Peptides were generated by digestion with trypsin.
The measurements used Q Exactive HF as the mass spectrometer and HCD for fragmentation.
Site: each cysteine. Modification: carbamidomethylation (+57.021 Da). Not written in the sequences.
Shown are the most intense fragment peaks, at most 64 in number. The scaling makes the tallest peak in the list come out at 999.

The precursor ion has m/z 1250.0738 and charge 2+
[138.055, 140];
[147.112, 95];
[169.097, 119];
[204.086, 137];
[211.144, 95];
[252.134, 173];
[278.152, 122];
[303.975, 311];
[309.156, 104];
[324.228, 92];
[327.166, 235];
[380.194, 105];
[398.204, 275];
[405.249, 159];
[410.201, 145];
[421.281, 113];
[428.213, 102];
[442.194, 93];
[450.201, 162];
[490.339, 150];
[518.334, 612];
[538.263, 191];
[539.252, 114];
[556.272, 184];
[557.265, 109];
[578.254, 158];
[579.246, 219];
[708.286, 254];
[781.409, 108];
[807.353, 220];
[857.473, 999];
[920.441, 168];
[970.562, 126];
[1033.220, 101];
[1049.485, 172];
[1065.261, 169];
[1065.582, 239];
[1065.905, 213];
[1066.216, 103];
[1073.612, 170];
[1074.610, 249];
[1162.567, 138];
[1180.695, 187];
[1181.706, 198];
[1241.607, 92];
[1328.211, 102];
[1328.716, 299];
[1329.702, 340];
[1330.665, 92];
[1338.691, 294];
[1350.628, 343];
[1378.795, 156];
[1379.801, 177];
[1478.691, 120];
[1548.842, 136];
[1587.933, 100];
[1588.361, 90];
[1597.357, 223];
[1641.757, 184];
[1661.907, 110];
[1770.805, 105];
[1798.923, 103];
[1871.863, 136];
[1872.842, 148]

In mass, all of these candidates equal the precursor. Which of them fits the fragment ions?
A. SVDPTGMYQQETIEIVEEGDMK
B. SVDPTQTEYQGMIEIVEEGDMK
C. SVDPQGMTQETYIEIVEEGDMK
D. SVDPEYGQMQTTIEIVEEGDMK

The answer is B, SVDPTQTEYQGMIEIVEEGDMK. Looking at matched b and y ions, we get 10 for A, 14 for B, 9 for C and 9 for D.

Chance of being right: 0.99
Annotation: y1+ = 147.112, b2-H2O+ = 169.097, y2+ = 278.152, int PTQ-H2O = 309.156, int PTQ = 327.166, int PTQT = 428.213, int DPTQ = 442.194, y4+ = 450.201, y5+ = 579.246, y6+ = 708.286, y7+ = 807.353, y8+ = 920.441, y9+ = 1049.485, y10+ = 1162.567, y12+ = 1350.628, y13+ = 1478.691, y14+ = 1641.757, y15+ = 1770.805, y16+ = 1871.863